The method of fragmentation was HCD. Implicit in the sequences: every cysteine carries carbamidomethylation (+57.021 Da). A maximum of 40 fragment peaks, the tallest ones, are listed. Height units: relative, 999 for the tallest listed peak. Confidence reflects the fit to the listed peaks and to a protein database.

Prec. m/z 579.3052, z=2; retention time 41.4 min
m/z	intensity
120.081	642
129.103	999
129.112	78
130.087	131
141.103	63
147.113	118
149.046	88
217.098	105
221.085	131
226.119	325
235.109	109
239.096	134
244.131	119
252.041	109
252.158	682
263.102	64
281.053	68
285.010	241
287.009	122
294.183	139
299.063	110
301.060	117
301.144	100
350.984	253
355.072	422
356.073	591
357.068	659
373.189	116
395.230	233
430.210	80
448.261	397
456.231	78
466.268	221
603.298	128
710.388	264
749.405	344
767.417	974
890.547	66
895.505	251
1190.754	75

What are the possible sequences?
- FDKGPFATFK (prob. 0.99)

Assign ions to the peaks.
129.10 (y1-H2O), 767.42 (y7), 120.08 (imm(F)), 448.26 (y8^2+), 749.41 (y7-H2O), 710.39 (y6), 895.51 (y8), 395.23 (y3), 466.27 (y4), 294.18 (y2), 130.09 (y1-NH3), 244.13 (int(DK)), 147.11 (y1), 373.19 (b3-H2O), 235.11 (a2), 430.21 (b4-H2O), 263.10 (b2)

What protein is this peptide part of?
WD repeat-containing protein 82 (WDR82, Q6UXN9), residues 179 to 188.

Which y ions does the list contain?
y1, y2, y3, y4, y6, y7 and y8.